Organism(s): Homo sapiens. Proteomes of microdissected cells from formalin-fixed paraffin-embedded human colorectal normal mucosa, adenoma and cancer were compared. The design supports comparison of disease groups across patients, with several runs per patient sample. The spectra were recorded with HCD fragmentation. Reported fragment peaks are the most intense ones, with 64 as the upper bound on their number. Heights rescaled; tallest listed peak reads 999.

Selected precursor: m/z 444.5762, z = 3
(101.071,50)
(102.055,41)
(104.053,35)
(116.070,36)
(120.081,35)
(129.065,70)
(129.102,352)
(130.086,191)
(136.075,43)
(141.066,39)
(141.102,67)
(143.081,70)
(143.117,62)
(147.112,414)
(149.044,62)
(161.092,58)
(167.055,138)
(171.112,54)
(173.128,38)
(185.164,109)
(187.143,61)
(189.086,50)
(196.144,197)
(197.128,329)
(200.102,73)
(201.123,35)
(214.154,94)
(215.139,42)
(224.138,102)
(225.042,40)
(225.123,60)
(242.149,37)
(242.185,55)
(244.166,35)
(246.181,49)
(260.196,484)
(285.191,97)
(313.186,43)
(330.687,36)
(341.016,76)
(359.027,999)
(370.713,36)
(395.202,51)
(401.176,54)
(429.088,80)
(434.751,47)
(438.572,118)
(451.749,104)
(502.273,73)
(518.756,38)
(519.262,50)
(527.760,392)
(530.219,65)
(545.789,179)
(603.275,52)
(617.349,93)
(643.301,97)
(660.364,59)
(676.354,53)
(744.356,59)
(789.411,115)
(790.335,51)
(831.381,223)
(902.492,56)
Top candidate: QLSTLEERDIK
Certainty: very high
Next best: none found
Formula: C56H98N16O21; Precursor error: -1.9 ppm; Explained intensity: 44%; Bonds covered: 7 of 10; Source protein: Keratin, type I cytoskeletal 20 (KRT20, P35900); Species: Homo sapiens; Order not shown by the fragments: Q1-L2, E7-D9
Fragment matches:
101.071: a1
102.055: immonium E
129.102: y1-H2O
130.086: y1-NH3
147.112: y1
214.154: a2
224.138: b2-H2O
225.123: b2-NH3
242.149: b2
242.185: y2-H2O
260.196: y2
330.687: y5(2+)
401.176: ERD internal
438.572: p-H2O(3+)
451.749: y7(2+)
502.273: y8(2+)
527.760: b9-H2O(2+)
530.219: EERD internal
545.789: y9(2+)
660.364: y5
789.411: y6
902.492: y7